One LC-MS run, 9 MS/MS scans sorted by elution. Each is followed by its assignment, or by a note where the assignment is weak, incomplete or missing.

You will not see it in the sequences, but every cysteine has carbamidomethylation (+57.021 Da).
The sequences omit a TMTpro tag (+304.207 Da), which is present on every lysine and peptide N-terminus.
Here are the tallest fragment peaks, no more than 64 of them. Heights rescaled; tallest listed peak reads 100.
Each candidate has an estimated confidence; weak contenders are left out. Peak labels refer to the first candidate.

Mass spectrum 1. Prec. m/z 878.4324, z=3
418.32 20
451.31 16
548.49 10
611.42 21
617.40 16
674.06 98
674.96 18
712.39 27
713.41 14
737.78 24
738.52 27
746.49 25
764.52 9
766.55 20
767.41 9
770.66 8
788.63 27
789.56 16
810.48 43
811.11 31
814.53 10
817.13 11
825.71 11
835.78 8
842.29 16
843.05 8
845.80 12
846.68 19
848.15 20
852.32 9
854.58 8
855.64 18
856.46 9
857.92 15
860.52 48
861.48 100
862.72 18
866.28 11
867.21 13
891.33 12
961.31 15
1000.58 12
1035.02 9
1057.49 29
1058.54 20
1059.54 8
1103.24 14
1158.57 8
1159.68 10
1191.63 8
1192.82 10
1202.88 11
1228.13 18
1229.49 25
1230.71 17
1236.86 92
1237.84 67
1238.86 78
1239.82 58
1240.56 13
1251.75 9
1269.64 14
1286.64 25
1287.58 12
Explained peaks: y1 (451.31); y2 (611.42); b6++ (674.06); y3 (712.39); y3 iso1 (713.41); b8++ (788.63); b9++ (817.13); y4-H2O (854.58); b11++ (961.31); y5 (1000.58); y6 (1057.49); y6 iso1 (1058.54); y7 (1158.57); y8-NH3 (1269.64); y8 (1286.64); y8 iso1 (1287.58)
Top candidate: KCSCSDQTGQCTCK picked at isotope +1
Estimated probability: 98%
Order not shown by the fragments: K1-D6, Q10-C11

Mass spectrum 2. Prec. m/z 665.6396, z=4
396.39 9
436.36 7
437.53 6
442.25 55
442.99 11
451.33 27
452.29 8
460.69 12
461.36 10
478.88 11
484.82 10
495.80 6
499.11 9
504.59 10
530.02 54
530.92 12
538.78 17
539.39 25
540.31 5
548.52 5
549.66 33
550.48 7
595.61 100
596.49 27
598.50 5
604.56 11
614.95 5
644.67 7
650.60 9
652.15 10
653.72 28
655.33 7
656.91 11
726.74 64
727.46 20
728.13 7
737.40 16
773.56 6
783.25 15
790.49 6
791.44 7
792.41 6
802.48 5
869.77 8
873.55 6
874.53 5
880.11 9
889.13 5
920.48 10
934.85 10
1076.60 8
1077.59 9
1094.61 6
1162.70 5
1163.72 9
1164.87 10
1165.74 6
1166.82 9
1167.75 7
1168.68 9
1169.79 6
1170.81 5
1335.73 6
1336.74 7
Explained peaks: b4++ (396.39); b1 (436.36); y2++ (442.25); y1 (451.33); y1 iso1 (452.29); y7+++ (484.82); y3++ (499.11); b7-H2O++ (538.78); y4++ (549.66); b8-H2O++ (595.61); b8++ (604.56); y7++ (726.74); y8++ (783.25); b4 (791.44); b5 (920.48); y11++ (934.85); b7-H2O (1076.60); b7 (1094.61); b9 (1335.73)
Top candidate: MQQVESSLQPETLKK picked at isotope +1
Estimated probability: 99%
Order not shown by the fragments: Q2-V4, P10-E11

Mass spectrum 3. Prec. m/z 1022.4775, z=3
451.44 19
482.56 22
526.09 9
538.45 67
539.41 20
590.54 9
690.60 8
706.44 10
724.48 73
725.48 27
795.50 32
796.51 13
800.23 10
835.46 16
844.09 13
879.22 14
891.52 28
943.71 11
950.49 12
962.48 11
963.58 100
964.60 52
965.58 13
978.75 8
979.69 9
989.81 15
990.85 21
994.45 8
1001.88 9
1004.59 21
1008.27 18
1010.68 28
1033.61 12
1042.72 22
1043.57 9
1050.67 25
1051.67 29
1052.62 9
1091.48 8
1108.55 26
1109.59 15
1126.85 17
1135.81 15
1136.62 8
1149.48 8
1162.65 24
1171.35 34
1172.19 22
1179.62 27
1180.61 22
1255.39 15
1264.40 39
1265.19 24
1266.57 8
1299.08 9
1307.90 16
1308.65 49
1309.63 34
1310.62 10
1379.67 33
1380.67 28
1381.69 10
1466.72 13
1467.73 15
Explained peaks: y1 (451.44); y6++ (482.56); y2 (538.45); y2 iso1 (539.41); b3 (706.44); y3 (724.48); y3 iso1 (725.48); y4 (795.50); y4 iso1 (796.51); y12++ (800.23); b4 (835.46); y14++ (879.22); y15++ (943.71); b5 (950.49); y6 (963.58); y6 iso1 (964.60); b16++ (1008.27); y7-NH3 (1033.61); y7 (1050.67); b17++ (1051.67); b7 (1108.55); b7 iso1 (1109.59); b19++ (1135.81); b20++ (1171.35); b8 (1179.62); b8 iso1 (1180.61); b21++ (1264.40); y9 (1266.57); b9 (1308.65); b9 iso1 (1309.63); b10 (1379.67); b10 iso1 (1380.67); b11 (1466.72)
Top candidate: QCLEDSAAEASGDCDTSPAAWSK picked at isotope +1
Estimated probability: 99%
Order not shown by the fragments: Q1-L3, S6-A7, G12-C14, D15-T16, P18-A19

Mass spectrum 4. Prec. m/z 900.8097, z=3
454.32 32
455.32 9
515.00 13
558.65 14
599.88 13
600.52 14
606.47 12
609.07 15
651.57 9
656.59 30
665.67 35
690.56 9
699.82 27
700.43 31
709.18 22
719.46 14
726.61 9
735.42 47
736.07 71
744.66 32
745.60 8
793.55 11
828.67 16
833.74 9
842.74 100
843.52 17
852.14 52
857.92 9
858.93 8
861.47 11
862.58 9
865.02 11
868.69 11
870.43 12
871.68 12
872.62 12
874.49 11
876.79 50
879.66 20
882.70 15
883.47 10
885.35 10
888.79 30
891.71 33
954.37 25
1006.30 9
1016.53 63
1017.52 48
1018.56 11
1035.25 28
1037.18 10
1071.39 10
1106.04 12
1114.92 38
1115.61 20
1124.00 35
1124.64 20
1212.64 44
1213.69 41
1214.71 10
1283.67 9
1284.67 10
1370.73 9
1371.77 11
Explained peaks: y4 (454.32); y4 iso1 (455.32); b6++ (515.00); y11++ or b7++ (558.65); b8++ (609.07); b9++ (665.67); b10++ (709.18); b11-H2O++ (735.42); b11++ (744.66); b13++ (842.74); b22+++ (852.14); b5-NH3 (874.49); y10 (1016.53); y10 iso1 (1017.52); y11 or b7 (1115.61); b19++ (1124.00); y12 (1212.64); y12 iso1 (1213.69); y13 (1283.67); y14 (1370.73)
Top candidate: NPLFDHSTLSAPVPGPHSSPPLQ picked at isotope +1
Estimated probability: 80%
Also possible: N[Deamidated]PLFDHSTLSAPVPGPHSSPPLQ - 10%
The extra dalton could be deamidation or an isotope peak.

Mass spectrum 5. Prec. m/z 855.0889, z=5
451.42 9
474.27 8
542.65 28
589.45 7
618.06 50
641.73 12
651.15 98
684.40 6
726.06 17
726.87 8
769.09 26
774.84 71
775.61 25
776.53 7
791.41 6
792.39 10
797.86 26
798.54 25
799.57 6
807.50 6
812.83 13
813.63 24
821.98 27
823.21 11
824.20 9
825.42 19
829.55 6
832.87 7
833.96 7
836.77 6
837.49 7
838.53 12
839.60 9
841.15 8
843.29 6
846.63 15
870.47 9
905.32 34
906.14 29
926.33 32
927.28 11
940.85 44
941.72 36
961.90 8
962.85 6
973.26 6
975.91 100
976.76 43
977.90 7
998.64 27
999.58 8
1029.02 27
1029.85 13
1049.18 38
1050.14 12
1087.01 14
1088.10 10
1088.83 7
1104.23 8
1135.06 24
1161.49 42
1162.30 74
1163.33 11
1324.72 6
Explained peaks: y4 (474.27); y15+++ (542.65); y5 (589.45); b4++ (684.40); y22+++ (774.84); y23+++ (807.50); y15++ or b6++ (812.83); y8 (870.47); y17++ (905.32); b8++ (926.33); y18++ (940.85); b9++ (975.91); y10 (998.64); y10 iso1 (999.58); y22++ (1161.49)
Top candidate: KKPTQEPEVPQTDAPSLRPIFGAPLADAVER picked at isotope +1
Estimated probability: 70%

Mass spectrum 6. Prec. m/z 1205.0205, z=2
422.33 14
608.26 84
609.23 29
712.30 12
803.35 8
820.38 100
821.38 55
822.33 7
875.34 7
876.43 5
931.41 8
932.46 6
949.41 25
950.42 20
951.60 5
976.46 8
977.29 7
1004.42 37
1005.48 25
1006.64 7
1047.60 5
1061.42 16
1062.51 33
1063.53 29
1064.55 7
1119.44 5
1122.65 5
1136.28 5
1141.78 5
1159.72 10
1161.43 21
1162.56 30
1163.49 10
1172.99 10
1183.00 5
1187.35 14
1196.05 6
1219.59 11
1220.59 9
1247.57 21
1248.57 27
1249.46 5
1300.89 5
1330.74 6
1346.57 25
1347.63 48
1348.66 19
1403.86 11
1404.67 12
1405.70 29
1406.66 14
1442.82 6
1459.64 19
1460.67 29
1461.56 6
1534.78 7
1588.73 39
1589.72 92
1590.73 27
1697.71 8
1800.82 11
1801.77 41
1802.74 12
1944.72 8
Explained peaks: y3 (422.33); y5 (608.26); y5 iso1 (609.23); b3 (712.30); y7-NH3 (803.35); y7 (820.38); y7 iso1 (821.38); b4 (875.34); y8-H2O (931.41); y8-H2O iso1 (932.46); y8 (949.41); a5 (976.46); b5 (1004.42); b5 iso1 (1005.48); b6 (1061.42); y9 (1062.51); y10 (1161.43); a7 (1219.59); b7 (1247.57); b8 (1346.57); y11 (1347.63); y11 iso1 (1348.66); y12 (1404.67); b9 (1459.64); b10 (1588.73); b12 (1800.82)
Top candidate: CSCYEGWVLEPDGESCR picked at isotope +1
Estimated probability: 99%
Order not shown by the fragments: C1-C3, P11-D12, G13-E14, S15-R17

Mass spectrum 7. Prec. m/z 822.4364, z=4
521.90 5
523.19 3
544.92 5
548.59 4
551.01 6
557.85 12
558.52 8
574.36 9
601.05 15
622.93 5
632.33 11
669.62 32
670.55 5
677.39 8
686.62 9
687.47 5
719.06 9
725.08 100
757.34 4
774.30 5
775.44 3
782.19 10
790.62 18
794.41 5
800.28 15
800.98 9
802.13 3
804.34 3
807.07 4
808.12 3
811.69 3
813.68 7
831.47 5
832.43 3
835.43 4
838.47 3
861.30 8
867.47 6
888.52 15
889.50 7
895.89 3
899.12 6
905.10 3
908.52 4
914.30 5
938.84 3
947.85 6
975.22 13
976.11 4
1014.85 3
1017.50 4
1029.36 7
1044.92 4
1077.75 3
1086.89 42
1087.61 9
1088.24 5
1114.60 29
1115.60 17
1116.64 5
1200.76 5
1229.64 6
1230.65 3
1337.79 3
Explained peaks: y11++ (557.85); y5 or b2 (574.36); b8++ (601.05); b14+++ (632.33); b9++ (669.62); b15+++ (686.62); b16+++ (725.08); b11++ (782.19); b18+++ (800.28); y8 (831.47); y8 iso1 (832.43); y9 (888.52); y9 iso1 (889.50); y18++ (975.22); y10 (1017.50); b16++ (1086.89); y11 (1114.60); y11 iso1 (1115.60); b8 (1200.76); y12 (1229.64); y12 iso1 (1230.65); b9 (1337.79)
Top candidate: IRPLTSLDHPQSPFYDPEGGSITQVAR picked at isotope +1
Estimated probability: 98%
Order not shown by the fragments: I1-D8, P10-Q11, S12-F14, G20-R27

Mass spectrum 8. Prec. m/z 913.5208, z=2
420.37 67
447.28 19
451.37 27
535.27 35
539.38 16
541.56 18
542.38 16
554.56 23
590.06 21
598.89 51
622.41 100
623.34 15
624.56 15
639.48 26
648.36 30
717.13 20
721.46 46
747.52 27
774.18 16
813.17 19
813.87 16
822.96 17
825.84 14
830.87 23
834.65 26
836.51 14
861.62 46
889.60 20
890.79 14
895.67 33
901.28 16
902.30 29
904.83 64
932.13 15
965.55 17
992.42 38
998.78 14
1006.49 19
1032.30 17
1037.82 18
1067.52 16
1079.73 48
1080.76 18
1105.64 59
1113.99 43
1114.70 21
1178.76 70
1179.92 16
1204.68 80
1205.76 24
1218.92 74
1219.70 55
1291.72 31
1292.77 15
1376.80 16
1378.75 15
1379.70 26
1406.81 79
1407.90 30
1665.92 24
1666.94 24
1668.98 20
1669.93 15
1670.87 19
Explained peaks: b1 (420.37); y1 (451.37); b2 (535.27); y8++ (590.06); y3 (622.41); y3 iso1 (623.34); b3 (648.36); y4 (721.46); b4 (747.52); y5 (834.65); b5 (861.62); precursor-H2O++ (904.83); y6 (965.55); b6 (992.42); y7 (1079.73); y7 iso1 (1080.76); b7 (1105.64); y8 (1178.76); y8 iso1 (1179.92); b8 (1204.68); b8 iso1 (1205.76); y9 (1291.72); y9 iso1 (1292.77); y10 (1406.81); y10 iso1 (1407.90)
Top candidate: N[Deamidated]DIVNMLVGNK
Estimated probability: 99%
Order not shown by the fragments: G9-N10

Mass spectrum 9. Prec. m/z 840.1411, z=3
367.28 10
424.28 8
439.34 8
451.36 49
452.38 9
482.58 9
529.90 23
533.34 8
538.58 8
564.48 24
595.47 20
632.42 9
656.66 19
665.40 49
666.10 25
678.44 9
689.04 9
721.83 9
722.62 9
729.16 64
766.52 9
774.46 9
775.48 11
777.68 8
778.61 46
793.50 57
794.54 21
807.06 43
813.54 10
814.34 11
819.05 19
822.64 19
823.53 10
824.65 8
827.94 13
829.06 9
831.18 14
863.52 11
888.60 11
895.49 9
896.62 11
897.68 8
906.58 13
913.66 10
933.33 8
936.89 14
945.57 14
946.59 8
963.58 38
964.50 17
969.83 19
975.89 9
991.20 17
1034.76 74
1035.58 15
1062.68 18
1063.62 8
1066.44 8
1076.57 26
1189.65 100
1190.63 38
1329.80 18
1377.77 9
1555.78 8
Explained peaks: y1 (451.36); y1 iso1 (452.38); y6++ (482.58); y2 (564.48); b8++ (595.47); y10++ (665.40); y3 (678.44); b11++ (729.16); y4-H2O (775.48); b12++ (778.61); y4 (793.50); y4 iso1 (794.54); b13++ (807.06); b14++ (863.52); y5-H2O (888.60); b6-H2O (895.49); y5 (906.58); y15++ (933.33); y6-H2O (945.57); y6 (963.58); y6 iso1 (964.50); b17++ (1034.76); y7 (1062.68); y7 iso1 (1063.62); b7 (1076.57); b8 (1189.65); b8 iso1 (1190.63); y10 (1329.80); b12 (1555.78)
Top candidate: AYDGTTYLPGIVGLN[Deamidated]NIK
Estimated probability: 90%
Also possible: AYDGTTYLPGIVGLNN[Deamidated]IK - 5%
Same sequence; the site is what is uncertain.
Order not shown by the fragments: A1-D3, G4-Y7, P9-I11

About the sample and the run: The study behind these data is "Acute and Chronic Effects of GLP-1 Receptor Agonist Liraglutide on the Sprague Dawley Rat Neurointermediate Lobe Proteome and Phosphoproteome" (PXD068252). Organism of origin: Rattus norvegicus. Study of how the GLP-1 receptor agonist liraglutide changes the proteome and phosphoproteome of the rat neurointermediate lobe of the pituitary. Male and female rats received liraglutide or saline vehicle, either once (4 h) or daily for 14 days. Samples were TMT-labelled, pooled and fractionated. The sample: material: neurointermediate lobe of pituitary; strain: Sprague Dawley; fraction: 12. Enzyme: trypsin. The instrument was Orbitrap Fusion Lumos, and the fragmentation method was CID. Fragments were measured at unit resolution, so match them within 0.5 m/z.